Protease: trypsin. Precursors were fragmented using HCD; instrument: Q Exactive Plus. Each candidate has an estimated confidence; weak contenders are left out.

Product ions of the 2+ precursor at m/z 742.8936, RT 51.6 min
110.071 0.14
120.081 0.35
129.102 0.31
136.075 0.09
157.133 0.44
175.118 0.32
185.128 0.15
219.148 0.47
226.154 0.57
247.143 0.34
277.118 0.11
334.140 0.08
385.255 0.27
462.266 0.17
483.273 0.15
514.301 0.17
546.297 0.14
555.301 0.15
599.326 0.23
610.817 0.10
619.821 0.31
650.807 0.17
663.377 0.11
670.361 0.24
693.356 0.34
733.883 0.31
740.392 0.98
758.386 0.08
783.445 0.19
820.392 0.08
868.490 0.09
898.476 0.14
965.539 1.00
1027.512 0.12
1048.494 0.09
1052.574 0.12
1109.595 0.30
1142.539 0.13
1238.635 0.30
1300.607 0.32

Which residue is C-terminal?
Arginine [R].

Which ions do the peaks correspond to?
y1 +R at 175.118, y3 +PL at 385.255, y4 +E at 514.301, y6 +PE at 740.392, y7 +K at 868.490, y8 +P at 965.539, y8^2+ at 483.273, y9 +S at 1052.574, y10 +G at 1109.595, y10^2+ at 555.301, y11 +E at 1238.635, y11^2+ at 619.821, y12^2+ +F at 693.356, b2 +VF at 247.143, y10-18^2+ at 546.297, y11-18^2+ at 610.817, a2 at 219.148, prec-18^2+ at 733.883, PK internal at 226.154, FE internal at 277.118, FEG internal at 334.140, imm. F at 120.081

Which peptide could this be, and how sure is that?
VFEGSPKPEEPLR
Confidence in the match: very high, 99%

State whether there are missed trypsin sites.
The peptide contains none.

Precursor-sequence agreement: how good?
The calculated m/z comes out at 742.8908, for an error of +3.7 ppm.

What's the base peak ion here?
Ion: y8. m/z: 965.539. Corresponds to the last 8 residues (PKPEEPLR), charge 1+.